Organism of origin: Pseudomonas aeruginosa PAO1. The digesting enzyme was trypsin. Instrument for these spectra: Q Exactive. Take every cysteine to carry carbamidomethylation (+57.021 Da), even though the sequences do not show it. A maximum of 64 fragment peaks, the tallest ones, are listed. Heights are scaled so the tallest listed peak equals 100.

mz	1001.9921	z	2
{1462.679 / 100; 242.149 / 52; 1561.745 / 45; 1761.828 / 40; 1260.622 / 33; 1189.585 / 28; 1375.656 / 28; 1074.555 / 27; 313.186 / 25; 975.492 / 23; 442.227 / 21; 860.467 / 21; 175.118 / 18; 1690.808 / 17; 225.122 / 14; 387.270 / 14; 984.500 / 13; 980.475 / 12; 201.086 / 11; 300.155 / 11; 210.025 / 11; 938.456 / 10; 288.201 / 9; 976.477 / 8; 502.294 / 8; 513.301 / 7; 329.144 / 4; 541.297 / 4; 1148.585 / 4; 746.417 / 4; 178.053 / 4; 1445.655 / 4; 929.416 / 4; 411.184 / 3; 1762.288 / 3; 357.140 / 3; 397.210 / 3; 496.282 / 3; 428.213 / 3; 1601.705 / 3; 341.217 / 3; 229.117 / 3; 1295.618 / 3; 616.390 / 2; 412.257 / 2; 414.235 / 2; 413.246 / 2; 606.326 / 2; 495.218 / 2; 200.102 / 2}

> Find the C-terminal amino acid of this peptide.
Arginine, i.e. R.

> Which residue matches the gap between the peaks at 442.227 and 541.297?
Difference 99.070, in line with valine (V) (residue mass 99.068).

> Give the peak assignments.
- 175.118: y1
- 288.201: y2
- 387.270: y3
- 502.294: y4
- 746.417: y6
- 860.467: y7
- 975.492: y8
- 1074.555: y9
- 1189.585: y10
- 1260.622: y11
- 1375.656: y12
- 1462.679: y13
- 1561.745: y14
- 1690.808: y15
- 1761.828: y16
- 242.149: b2
- 313.186: b3
- 442.227: b4
- 541.297: b5
- 929.416: b9
- 1445.655: y13-NH3
- 225.122: b2-NH3
- 414.235: a4
- 513.301: a5
- 200.102: int(QA)
- 201.086: int(AE)
- 229.117: int(EV)
- 300.155: int(AEV)
- 329.144: int(QAE)
- 428.213: int(QAEV)

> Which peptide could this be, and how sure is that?
LQAEVSDADVDNMLDVLR
Chance of being right: 99%

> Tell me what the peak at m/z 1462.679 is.
The ion observed at m/z 1462.679 is y13. It represents the last 13 residues (SDADVDNMLDVLR), charge 1+.

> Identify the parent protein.
Trigger factor (tig, Q9I2U2), residues 128 to 145.